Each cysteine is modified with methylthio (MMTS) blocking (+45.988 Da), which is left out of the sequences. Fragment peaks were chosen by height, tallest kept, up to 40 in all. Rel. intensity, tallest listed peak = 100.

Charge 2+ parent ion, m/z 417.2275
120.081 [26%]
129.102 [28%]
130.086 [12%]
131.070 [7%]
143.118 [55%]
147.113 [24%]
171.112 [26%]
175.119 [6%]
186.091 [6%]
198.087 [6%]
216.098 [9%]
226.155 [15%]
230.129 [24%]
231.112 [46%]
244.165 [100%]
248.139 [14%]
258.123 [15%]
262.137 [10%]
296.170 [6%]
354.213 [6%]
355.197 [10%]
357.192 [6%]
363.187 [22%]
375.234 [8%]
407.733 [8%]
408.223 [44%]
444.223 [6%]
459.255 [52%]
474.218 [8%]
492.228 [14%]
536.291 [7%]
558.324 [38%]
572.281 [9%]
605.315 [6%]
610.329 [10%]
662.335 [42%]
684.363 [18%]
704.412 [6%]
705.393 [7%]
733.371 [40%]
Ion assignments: 147.113 y1 +K | 244.165 y2 +P | 459.255 y4 +SQ | 230.129 y4^2 | 558.324 y5 +V | 705.393 y6 +F | 129.102 y1-18 | 130.086 y1-17 | 226.155 y2-18 | 354.213 y3-18 | 355.197 y3-17 | 258.123 b2-18 | 357.192 b3-18 | 444.223 b4-18 | 572.281 b5-18 | 248.139 a2 | 408.223 precursor-18^2 | 198.087 SQ-18 internal | 216.098 SQ internal | 120.081 imm(F)
Proposed peptide: QFVSQPK - firm
Mods: none
Theoretical neutral mass: 832.4443 Da
Bond coverage: 5 of 6
Protein: BAT2 N-terminal domain-containing protein (AXG93_1487s1160, A0A176WN51)
Protein positions: 1207-1213
Organism: Marchantia polymorpha
Stretches of unproven order: S4-Q5
Probably mixed in: VAGLETDK [z=2] - 171.112 b2 | 262.137 y2 | 363.187 y3 | 492.228 y4 | 605.315 y5 | 662.335 y6 | 733.371 y7

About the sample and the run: The sample was prepared from Marchantia polymorpha. Digest: trypsin. Run on Orbitrap Exploris 480, fragmented with HCD.